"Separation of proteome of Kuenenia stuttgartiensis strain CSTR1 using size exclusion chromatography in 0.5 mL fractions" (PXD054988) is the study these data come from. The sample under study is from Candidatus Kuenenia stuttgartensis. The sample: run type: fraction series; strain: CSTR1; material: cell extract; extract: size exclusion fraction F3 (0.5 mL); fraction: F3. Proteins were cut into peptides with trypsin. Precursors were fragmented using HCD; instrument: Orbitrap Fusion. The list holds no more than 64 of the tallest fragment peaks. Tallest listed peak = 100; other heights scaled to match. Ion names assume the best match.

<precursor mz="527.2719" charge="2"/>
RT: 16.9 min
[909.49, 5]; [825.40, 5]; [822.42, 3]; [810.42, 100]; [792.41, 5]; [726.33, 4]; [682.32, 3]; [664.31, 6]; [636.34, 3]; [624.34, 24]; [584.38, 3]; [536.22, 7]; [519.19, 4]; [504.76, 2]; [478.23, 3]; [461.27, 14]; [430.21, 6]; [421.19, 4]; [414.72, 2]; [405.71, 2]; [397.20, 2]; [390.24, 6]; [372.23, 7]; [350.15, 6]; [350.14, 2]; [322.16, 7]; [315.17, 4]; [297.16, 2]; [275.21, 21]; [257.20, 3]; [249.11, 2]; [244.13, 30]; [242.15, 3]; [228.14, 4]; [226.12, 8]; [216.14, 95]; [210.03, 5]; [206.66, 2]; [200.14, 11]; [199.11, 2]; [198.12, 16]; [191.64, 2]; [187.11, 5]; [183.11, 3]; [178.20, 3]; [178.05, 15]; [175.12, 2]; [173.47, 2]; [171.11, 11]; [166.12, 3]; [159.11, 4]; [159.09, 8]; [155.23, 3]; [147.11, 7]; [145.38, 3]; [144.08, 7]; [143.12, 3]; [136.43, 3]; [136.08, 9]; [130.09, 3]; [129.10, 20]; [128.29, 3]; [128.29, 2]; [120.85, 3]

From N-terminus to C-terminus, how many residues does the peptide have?
Residue count: 8.

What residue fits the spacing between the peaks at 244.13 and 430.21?
Peak-to-peak difference 186.08; matches tryptophan (W), residue mass 186.08.

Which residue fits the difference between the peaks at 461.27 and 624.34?
Gap: 163.07 | Match: tyrosine (Y) | Residue mass: 163.06

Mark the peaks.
{"y6": 810.42, "a2": 216.14, "b2": 244.13, "y5": 624.34, "y2": 275.21, "y1-H2O": 129.10, "y4": 461.27, "imm(Y)": 136.08, "b2-H2O": 226.12, "imm(W)": 159.09, "int. WYAD": 536.22, "y1": 147.11, "y3-H2O": 372.23, "int. WY-CO": 322.16, "y3": 390.24, "int. WY": 350.15, "b5": 664.31, "b3": 430.21, "y7": 909.49, "y6-H2O": 792.41, "int. WYA": 421.19, "int. ADK": 315.17, "y1-NH3": 130.09, "int. YADK": 478.23, "y2-H2O": 257.20, "y6++": 405.71, "y6-NH3++": 397.20, "int. YAD": 350.14}

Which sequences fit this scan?
(cam)-SVWYADKK
How sure: 85%